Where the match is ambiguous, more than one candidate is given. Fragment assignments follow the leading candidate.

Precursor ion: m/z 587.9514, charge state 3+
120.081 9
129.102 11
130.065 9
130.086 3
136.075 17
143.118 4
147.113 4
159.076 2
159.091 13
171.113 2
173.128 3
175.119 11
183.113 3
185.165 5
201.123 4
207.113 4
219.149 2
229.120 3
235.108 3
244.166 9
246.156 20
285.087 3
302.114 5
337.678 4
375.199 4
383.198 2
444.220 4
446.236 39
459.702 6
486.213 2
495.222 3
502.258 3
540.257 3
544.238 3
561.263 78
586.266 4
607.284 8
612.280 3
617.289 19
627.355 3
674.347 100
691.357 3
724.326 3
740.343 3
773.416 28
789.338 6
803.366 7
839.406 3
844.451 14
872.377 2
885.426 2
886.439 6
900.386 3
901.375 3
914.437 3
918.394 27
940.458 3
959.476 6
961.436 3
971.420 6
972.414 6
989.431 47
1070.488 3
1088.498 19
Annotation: 674.347 (y6), 561.263 (y5), 989.431 (b9), 446.236 (y4), 773.416 (y7), 918.394 (b8), 246.156 (y2), 1088.498 (b10), 617.289 (b6), 844.451 (y8), 159.091 (Imm-W), 175.119 (y1), 803.366 (b7), 972.414 (b9-17), 959.476 (y9), 459.702 (b8(2+)), 971.420 (b9-18), 302.114 (internal DW), 375.199 (y3), 337.678 (y6(2+)), 201.123 (internal ID-28), 143.118 (internal AV-28), 229.120 (internal ID), 961.436 (a9), 495.222 (b9(2+)), 1070.488 (b10-18), 900.386 (b8-18), 544.238 (y5-17), 502.258 (b5), 901.375 (b8-17), 486.213 (b9-18(2+)), 159.076 (internal GT), 171.113 (internal AV)
Suggested sequence: KNGTTDWDAVIDAEAR
Assignment confidence: very high, 99%
Mods: none | Theoretical neutral mass: 1760.8329 Da | Cleavages seen: 11 of 15 | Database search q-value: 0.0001 | Protein match: Uncharacterized protein (KIW84_042323, A0A9D4XFB2) | Residues: 111-126 | Taxon: Pisum sativum | Order not fixed by the main ion series: K1-T5

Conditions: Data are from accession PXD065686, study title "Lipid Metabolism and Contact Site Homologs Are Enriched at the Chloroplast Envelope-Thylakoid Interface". The sample was taken from Lathyrus oleraceus. The sample: material: chloroplast membrane fraction; extract: sucrose gradient membrane fraction, in-gel tryptic digest. The digest was prepared with trypsin. The spectra were recorded on Orbitrap Eclipse.